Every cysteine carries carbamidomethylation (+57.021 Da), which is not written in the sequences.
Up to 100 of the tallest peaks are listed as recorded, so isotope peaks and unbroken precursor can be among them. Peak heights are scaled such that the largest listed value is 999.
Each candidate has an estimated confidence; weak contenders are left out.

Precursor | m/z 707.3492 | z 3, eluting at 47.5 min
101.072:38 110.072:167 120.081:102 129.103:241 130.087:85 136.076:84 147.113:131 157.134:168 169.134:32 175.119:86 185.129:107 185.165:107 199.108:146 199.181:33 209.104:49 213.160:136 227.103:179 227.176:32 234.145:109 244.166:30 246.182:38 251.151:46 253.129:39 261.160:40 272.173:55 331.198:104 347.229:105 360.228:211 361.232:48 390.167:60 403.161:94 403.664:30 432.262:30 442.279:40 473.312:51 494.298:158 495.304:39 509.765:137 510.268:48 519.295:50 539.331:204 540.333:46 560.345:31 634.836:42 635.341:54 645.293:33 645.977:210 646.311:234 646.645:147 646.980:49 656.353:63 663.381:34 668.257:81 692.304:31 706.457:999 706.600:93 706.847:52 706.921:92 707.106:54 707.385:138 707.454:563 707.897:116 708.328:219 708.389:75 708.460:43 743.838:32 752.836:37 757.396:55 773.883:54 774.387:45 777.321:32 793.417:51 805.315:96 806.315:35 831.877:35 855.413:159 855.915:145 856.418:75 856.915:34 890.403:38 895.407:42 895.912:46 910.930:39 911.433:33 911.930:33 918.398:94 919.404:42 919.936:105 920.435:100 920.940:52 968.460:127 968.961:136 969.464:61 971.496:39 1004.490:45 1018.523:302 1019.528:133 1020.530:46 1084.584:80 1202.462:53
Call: IAPEYYDHLPQHHSWVK (99%)
Mods: none
Calculated monoisotopic mass: 2119.0276 Da
Share of listed intensity explained: 42%
Cleavages seen: 12 of 16
From protein: Sphingolipid delta(4)-desaturase/C4-monooxygenase DES2 (DEGS2, Q6QHC5)
Precursor neutral mass: 2119.026 Da
Order not shown by the fragments: I1-A2, Y6-D7, H8-L9, P10-Q11
Annotated peaks: 1018.523 is y8 | 129.103 is y1-H2O | 646.311 is y15^3 M+1 | 645.977 is y15^3 | 157.134 is a2 | 110.072 is immonium H | 855.413 is y13^2 | 646.645 is y15^3 M+2 | 855.915 is y13^2 M+1 | 509.765 is y8^2 | 968.961 is y15^2 M+1 | 1019.528 is y8 M+1 | 147.113 is y1 | 968.460 is y15^2 | 185.129 is b2 | 919.936 is y14^2 | 920.435 is y14^2 M+1 | 805.315 is internal PEYYDH | 130.087 is y1-NH3 | 136.076 is immonium Y | 668.257 is internal PEYYD | 856.418 is y13^2 M+2 | 656.353 is y5 | 969.464 is y15^2 M+2 | 390.167 is internal PEY | 635.341 is y10^2 M+1 | 773.883 is y12^2 | 920.940 is y14^2 M+2 | 793.417 is y6 | 519.295 is y4 | 646.980 is y15^3 M+3 | 510.268 is y8^2 M+1 | 1020.530 is y8 M+2 | 774.387 is y12^2 M+1 | 634.836 is y10^2 | 910.930 is y14-H2O^2 | 246.182 is y2 | 101.072 is immonium Q | 806.315 is internal PEYYDH M+1 | 856.915 is y13^2 M+3 | 911.433 is y14-H2O^2 M+1 | 911.930 is y14-H2O^2 M+2 | 432.262 is y3

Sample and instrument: Species of origin: Homo sapiens. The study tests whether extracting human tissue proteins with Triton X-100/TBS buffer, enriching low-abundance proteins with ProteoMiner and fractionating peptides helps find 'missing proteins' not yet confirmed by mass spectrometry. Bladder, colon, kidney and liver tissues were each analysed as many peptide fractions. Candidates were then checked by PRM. Sample details: material: bladder tissue; method: LC-MS/MS, Q Exactive HF. Proteolysis: trypsin. The data were collected using HCD fragmentation.